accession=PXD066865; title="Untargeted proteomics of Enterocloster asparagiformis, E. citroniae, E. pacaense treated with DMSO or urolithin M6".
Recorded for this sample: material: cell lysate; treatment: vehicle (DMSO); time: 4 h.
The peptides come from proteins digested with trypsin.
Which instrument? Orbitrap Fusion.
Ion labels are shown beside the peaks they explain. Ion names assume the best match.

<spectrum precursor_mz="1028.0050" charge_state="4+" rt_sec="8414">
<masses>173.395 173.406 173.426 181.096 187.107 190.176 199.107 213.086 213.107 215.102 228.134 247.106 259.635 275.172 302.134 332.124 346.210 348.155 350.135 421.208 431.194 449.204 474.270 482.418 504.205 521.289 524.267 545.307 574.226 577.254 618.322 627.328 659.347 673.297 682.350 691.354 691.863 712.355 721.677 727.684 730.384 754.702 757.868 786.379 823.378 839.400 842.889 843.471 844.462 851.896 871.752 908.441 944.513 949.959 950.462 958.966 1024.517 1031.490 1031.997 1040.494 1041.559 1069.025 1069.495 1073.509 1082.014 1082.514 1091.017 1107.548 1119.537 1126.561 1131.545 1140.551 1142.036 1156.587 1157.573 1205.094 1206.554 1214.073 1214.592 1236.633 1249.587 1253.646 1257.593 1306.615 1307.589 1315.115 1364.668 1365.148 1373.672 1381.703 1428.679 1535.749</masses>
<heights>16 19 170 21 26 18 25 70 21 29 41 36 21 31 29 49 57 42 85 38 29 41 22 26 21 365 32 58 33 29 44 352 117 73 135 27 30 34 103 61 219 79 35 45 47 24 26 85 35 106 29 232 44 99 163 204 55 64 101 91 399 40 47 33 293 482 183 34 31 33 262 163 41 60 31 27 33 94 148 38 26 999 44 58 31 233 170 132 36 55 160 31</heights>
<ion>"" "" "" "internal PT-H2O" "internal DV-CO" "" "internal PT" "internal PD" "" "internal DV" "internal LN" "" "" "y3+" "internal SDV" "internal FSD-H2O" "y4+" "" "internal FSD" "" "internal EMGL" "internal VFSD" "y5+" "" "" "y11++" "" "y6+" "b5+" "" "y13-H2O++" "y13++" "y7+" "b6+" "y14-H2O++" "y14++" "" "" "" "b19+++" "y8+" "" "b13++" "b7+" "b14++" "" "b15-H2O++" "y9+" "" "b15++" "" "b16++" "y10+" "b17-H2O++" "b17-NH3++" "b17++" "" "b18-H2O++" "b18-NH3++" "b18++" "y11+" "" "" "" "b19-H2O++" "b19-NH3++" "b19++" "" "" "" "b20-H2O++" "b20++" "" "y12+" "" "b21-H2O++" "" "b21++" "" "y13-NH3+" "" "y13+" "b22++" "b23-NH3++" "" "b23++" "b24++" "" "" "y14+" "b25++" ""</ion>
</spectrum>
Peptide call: N(+0.98)GYTHVITDRLNEMGLTYTVFSDVQPDPTLANAQAGAK 0.75
Precursor neutral mass: 4107.991 Da